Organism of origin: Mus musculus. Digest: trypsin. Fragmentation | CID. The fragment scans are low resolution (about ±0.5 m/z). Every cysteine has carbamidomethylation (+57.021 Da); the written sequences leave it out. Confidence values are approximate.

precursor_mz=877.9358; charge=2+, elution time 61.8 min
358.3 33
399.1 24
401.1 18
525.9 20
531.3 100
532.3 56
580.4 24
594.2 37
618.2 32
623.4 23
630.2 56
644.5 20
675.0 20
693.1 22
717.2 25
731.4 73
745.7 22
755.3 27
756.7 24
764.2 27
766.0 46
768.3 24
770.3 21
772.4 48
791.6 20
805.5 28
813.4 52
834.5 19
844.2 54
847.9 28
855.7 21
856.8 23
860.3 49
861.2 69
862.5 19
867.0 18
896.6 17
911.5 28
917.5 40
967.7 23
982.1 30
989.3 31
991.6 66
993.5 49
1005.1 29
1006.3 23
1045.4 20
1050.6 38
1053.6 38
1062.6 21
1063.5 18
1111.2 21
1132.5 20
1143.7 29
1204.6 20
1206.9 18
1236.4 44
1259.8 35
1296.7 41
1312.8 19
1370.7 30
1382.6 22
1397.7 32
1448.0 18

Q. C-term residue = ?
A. That is arginine (R).

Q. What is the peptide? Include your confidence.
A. DELTM[Oxidation]SAFLTVQLDR, high

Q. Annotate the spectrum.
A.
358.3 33 b3
399.1 24 none
401.1 18 none
525.9 20 none
531.3 100 y4
532.3 56 none
580.4 24 none
594.2 37 none
618.2 32 none
623.4 23 none
630.2 56 y5
644.5 20 none
675.0 20 none
693.1 22 b6
717.2 25 none
731.4 73 y6
745.7 22 none
755.3 27 none
756.7 24 none
764.2 27 b7
766.0 46 none
768.3 24 none
770.3 21 none
772.4 48 none
791.6 20 none
805.5 28 none
813.4 52 none
834.5 19 none
844.2 54 y7
847.9 28 none
855.7 21 none
856.8 23 none
860.3 49 none
861.2 69 none
862.5 19 none
867.0 18 none
896.6 17 none
911.5 28 b8
917.5 40 none
967.7 23 none
982.1 30 none
989.3 31 none
991.6 66 y8
993.5 49 none
1005.1 29 none
1006.3 23 none
1045.4 20 none
1050.6 38 none
1053.6 38 none
1062.6 21 y9
1063.5 18 y9 isotope
1111.2 21 none
1132.5 20 y10-NH3
1143.7 29 none
1204.6 20 none
1206.9 18 none
1236.4 44 none
1259.8 35 none
1296.7 41 y11
1312.8 19 none
1370.7 30 none
1382.6 22 none
1397.7 32 y12
1448.0 18 none

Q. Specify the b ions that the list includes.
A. b3, b6, b7 and b8.

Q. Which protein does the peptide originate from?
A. Scinderin (Scin, Q60604), residues 448 to 462.

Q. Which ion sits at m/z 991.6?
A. Assignment for m/z 991.6: y8, i.e. the last 8 residues (FLTVQLDR), charge 1+.

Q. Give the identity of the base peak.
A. The peak at m/z 531.3 is assigned to y4, which represents the last 4 residues (QLDR), charge 1+.